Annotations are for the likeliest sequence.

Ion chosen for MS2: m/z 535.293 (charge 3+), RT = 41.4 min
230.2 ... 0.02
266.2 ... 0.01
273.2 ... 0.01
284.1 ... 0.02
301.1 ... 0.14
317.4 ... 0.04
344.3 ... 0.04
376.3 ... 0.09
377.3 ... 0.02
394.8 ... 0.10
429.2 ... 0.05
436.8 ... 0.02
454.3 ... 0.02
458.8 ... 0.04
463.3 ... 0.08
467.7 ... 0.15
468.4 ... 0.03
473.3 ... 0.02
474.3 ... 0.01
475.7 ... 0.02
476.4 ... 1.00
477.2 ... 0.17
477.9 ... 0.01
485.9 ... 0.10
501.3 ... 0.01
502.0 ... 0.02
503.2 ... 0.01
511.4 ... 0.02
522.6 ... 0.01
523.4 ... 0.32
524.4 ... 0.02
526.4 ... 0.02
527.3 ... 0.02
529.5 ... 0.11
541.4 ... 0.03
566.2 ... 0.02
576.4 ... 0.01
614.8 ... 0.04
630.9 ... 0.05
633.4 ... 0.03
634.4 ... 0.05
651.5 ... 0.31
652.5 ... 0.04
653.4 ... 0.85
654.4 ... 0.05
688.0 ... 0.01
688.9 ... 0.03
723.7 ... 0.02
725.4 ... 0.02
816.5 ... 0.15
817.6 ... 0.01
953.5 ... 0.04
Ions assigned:
- y1, 376.3
- y2, 523.4
- y3, 651.5
- y4^2+, 394.8
- y5^2+, 476.4
- y8^2+, 630.9
- b1, 344.3
- b4, 653.4
- b5, 816.5
- b6, 953.5
- b7^2+, 541.4
- b8^2+, 614.8
- y3-H2O, 633.4
- y3-NH3, 634.4
- precursor-H2O^3+, 529.5
- y1 M+1, 377.3
- y2 M+1, 524.4
- y3 M+1, 652.5
- b4 M+1, 654.4
- b5 M+1, 817.6
Best hit: [TMT6plex]-NPPDYHQFK[TMT6plex] (confidence 0.99)
Modifications: a TMT 6/10/11-plex tag on the N-terminus and a TMT 6/10/11-plex tag on K9; Matched intensity: 74%; Backbone bonds with an ion: 6 of 8; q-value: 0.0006; Precursor neutral mass: 1602.857 Da; Residues the ladder does not order: P2-D4

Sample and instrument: Sample: Homo sapiens. Conditions of this sample: run type: fraction series; strain: Jurkat; material: cells; health: T-cell acute lymphoblastic leukemia cell line; time: 4 hours; tmt channels: vehicle (DMSO) x3, ALV1 1 µM, ALV2 1 µM; fraction: 12. Digestion of the proteins employed trypsin. For these measurements the instrument was Orbitrap Fusion Lumos and fragmentation was done by CID. The fragment scans are low resolution (about ±0.5 m/z).